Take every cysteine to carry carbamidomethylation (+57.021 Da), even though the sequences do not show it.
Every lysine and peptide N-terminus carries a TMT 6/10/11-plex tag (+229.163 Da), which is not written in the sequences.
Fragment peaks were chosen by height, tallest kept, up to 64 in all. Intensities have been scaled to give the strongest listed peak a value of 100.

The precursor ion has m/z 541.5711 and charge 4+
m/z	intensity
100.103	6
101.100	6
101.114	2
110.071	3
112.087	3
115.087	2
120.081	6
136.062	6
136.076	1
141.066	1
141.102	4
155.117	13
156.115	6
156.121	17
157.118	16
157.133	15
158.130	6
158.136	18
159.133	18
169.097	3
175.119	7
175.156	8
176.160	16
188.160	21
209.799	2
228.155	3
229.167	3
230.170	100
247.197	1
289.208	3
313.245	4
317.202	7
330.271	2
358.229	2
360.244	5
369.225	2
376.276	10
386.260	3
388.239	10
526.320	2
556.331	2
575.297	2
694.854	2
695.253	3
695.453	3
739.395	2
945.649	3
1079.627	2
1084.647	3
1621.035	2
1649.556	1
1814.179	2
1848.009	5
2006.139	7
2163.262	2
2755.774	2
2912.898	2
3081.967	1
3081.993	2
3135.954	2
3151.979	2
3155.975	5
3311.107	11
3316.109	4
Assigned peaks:
- y1 +R, 175.119
- y3 +PP, 369.225
- y8, 1084.647
- b5, 575.297
- b7 +FK, 1079.627
- precursor, 2163.262
- imm. R-NH3, 112.087
- imm. F, 120.081
- intact tag, 230.170
Proposed peptide: GSGSGFKPFKGGPPR, probable
Modified residues: only the fixed ones
Theoretical neutral mass: 2162.2569 Da
Share of listed intensity explained: 29%
Cleavages seen: 4 of 14
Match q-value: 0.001
Organism: Homo sapiens
Precursor neutral mass: 2162.255 Da

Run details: Material from Homo sapiens was analysed. The sample: strain: SPC2 induced pluripotent stem cell line; material: iPSC-derived alveolar epithelial type 2 cells; time: day 113 of differentiation; medium: CK+DCI medium, 3D Matrigel alveolospheres. The digest was prepared with trypsin. Mass spectrometer used: Q Exactive HF-X. These are deconvoluted peaks, so an ion of higher charge, the precursor included, can appear at its 1+ m/z.